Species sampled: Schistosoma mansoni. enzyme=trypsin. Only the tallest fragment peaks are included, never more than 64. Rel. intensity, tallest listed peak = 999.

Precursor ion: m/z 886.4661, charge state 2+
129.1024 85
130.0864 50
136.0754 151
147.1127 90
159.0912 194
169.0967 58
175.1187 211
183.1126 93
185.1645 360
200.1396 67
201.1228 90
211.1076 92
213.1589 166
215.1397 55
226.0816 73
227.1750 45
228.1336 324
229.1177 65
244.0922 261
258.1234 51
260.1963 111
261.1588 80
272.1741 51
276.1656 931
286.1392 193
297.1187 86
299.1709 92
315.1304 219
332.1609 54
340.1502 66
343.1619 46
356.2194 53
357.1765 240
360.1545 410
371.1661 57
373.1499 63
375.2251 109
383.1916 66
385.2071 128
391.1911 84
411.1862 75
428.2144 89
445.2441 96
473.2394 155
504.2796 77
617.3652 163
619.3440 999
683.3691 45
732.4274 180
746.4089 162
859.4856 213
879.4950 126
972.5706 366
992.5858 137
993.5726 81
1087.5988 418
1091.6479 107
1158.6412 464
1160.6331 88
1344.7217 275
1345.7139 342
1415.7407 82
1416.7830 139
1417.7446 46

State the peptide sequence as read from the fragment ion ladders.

The neutral mass of the precursor (m/z 886.4661, 2+) is 1770.918 Da.

Here is the y series, read from the C-terminus and starting from water plus a proton (19.018):
y1 175.1187: +156.1009 = R
y2 276.1656: +101.0469 = T
y3 391.1911: +115.0255 = D
y4 504.2796: +113.0885 = L/I
y5 617.3652: +113.0856 = L/I
y6 746.4089: +129.0437 = E
y7 859.4856: +113.0767 = L/I
y8 972.5706: +113.0850 = L/I
y9 1087.5988: +115.0282 = D
y10 1158.6412: +71.0424 = A
y11 1344.7217: +186.0805 = W
y12 1415.7407: +71.0190 = A
Mass difference, last y ion to MH+: 356.18 = residues left unassigned

b series (read from the N-terminus; start 1.007, a proton):
b2 228.1336: +227.1263 = possibly A + R, or L/I + N, or Q + V
b3 357.1765: +129.0429 = E
b4 428.2144: +71.0379 = A

That gives <gap 227.1263>EAWADLLELLDTR; these steps do not settle the rest. L is written for L/I.

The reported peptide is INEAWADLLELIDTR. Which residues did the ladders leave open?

Gap 227.1263 -> IN (227.127)
Total: 1770.915 Da calculated, 1770.918 Da from the precursor.

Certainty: 99%
Annotation: 276.1656: y2, 1158.6412: y10, 1087.5988: y9, 972.5706: y8, 1345.7139: y11 iso1, 228.1336: b2, 1344.7217: y11, 244.0922: int(NE), 357.1765: b3, 315.1304: int(NEA), 859.4856: y7, 175.1187: y1, 159.0912: W immonium, 617.3652: y5, 746.4089: y6, 211.1076: b2-NH3, 201.1228: int(DL-CO), 428.2144: b4, 297.1187: int(NEA-H2O), 391.1911: y3, 1415.7407: y12, 504.2796: y4, 411.1862: b4-NH3, 226.0816: int(NE-H2O), 200.1396: a2, 340.1502: b3-NH3, 229.1177: int(DL), 373.1499: int(WAD), 356.2194: int(LLE), 258.1234: int(AW), 227.1750: int(LL)